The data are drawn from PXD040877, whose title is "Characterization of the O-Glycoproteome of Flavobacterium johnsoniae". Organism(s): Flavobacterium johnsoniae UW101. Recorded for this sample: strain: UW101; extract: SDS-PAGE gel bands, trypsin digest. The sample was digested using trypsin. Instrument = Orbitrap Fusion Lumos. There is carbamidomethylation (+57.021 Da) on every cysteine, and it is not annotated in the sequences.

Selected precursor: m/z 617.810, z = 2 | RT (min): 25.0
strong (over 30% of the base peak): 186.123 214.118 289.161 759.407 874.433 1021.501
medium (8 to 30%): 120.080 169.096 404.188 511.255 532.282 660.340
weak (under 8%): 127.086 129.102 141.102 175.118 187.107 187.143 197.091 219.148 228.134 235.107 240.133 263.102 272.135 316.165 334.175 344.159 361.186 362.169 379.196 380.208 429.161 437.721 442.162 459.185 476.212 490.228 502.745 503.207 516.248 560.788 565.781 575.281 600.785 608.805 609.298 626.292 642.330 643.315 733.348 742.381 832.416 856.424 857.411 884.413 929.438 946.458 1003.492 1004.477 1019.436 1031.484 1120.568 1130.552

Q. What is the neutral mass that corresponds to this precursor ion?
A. Result 1233.605 Da; calc: (m/z − 1.00728) × 2.

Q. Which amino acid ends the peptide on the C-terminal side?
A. R = arginine.

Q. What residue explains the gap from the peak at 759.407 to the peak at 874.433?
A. The spacing of 115.026 matches aspartate (D), whose residue mass is 115.027.

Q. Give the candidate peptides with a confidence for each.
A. NVFDVQKDNR
ID confidence: almost certain, 99%

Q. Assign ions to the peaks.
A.
175.118  y1
289.161  y2
404.188  y3
532.282  y4
660.340  y5
759.407  y6
380.208  y6(2+)
874.433  y7
437.721  y7(2+)
1021.501  y8
511.255  y8(2+)
1120.568  y9
560.788  y9(2+)
214.118  b2
361.186  b3
476.212  b4
575.281  b5
946.458  b8
272.135  y2-17
642.330  y5-18
643.315  y5-17
742.381  y6-17
856.424  y7-18
857.411  y7-17
1003.492  y8-18
1004.477  y8-17
502.745  y8-17(2+)
197.091  b2-17
344.159  b3-17
459.185  b4-17
929.438  b8-17
186.123  a2
608.805  p-18(2+)
609.298  p-17(2+)
228.134  int VQ
235.107  int FD-28
263.102  int FD
362.169  int VFD
490.228  int FDVQ
120.080  F immonium

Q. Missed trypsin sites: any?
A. The count is 1, after K7.